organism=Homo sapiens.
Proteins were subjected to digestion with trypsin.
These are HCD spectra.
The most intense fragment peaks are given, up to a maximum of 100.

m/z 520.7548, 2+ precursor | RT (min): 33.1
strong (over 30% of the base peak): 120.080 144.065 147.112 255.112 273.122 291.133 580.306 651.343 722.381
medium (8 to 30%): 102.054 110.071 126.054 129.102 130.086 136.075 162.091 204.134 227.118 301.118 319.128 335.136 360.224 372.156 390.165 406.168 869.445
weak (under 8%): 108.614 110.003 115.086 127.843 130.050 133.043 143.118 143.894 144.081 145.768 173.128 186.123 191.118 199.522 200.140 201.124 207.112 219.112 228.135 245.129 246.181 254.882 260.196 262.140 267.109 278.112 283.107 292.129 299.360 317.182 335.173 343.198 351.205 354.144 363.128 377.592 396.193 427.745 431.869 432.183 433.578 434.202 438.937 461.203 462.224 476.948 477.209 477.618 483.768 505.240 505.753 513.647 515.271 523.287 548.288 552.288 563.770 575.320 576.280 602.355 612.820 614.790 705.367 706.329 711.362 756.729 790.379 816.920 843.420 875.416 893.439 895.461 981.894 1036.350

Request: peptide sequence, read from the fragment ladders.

Given a precursor m/z of 520.7548 and a charge of 2+, the neutral mass equals 1039.495 Da.

For the y series, read from the C-terminus and start from water plus a proton (19.018):
y1 147.112: +128.094 = K
y2 246.181: +99.069 = V
y3 360.224: +114.043 = N
y4 523.287: +163.063 = Y
y5 580.306: +57.019 = G
y6 651.343: +71.037 = A
y7 722.381: +71.038 = A
y8 869.445: +147.064 = F
Step from the last y ion to MH+: 171.06 = a mass that would fit G + N

b ions read from the N-terminal end; the starting point is a proton (1.007):
b ion 319.128: +318.121 = residues not identified by this step
b ion 390.165: +71.037 = A
b ion 461.203: +71.038 = A

What the steps support is [171.06]FAAGYNVK; they leave the rest open.

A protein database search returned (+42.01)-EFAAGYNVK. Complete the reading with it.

171.06: (+42.01)-E, 171.053 by calculation
Its calculated mass is 1039.497 Da, and the precursor gives 1039.495.

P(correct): 99%
Assigned peaks:
  102.054 imm E
  120.080 imm F
  129.102 y1-H2O
  130.086 y1-NH3
  136.075 imm Y
  144.065 a1
  147.112 y1
  191.118 internal FA-CO
  219.112 internal FA
  246.181 y2
  278.112 internal YN
  291.133 a2
  292.129 internal AGY
  301.118 b2-H2O
  319.128 b2
  335.136 internal GYN
  343.198 y3-NH3
  360.224 y3
  372.156 b3-H2O
  390.165 b3
  434.202 internal GYNV
  461.203 b4
  523.287 y4
  580.306 y5
  651.343 y6
  722.381 y7
  869.445 y8